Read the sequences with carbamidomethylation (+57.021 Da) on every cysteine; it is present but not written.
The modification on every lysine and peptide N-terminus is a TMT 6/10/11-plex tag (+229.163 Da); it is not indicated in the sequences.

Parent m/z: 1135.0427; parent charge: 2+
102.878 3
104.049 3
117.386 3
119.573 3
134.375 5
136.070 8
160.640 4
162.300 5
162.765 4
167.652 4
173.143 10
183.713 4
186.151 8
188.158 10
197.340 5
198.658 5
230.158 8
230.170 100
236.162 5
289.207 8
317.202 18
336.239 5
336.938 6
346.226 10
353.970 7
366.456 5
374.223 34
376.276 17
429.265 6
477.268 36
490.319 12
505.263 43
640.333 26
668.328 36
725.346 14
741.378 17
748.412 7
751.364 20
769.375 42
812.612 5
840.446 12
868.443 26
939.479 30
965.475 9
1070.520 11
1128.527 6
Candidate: SGMYTVAMAYCGSGNNK
Estimated confidence: 0.99
Mods: only the fixed ones | Molecular formula: C90[13C]8H155N23[15N]2O30S3 | Monoisotopic mass: 2268.0743 Da | Error: -1.5 ppm | Share of listed intensity explained: 79% | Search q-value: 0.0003 | Source protein: 26S proteasome non-ATPase regulatory subunit 1 (PSMD1, Q99460) | Residues: 581-597 | Protein's organism: Homo sapiens | Observed mass: 2268.071 Da | Residues the ladder does not order: C11-G12, S13-N15
Fragment matches:
cleaved tag 230.17
b3 505.26
b5 769.38
b4 668.33
a3 477.27
b2 374.22
b7 939.48
b6 868.44
a4 640.33
b5-H2O 751.36
b1 317.20
y1 376.28
a5 741.38
a6 840.45
y2 490.32
b8 1070.52
a2 346.23
y7 965.48
a1 289.21
y5 748.41
y8 1128.53

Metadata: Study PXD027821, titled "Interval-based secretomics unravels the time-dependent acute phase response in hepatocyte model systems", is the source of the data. Taxon: Homo sapiens. Sample conditions: material: secretome (cell culture supernatant). Enzyme used for proteolysis: trypsin. Analysis was carried out on Q Exactive.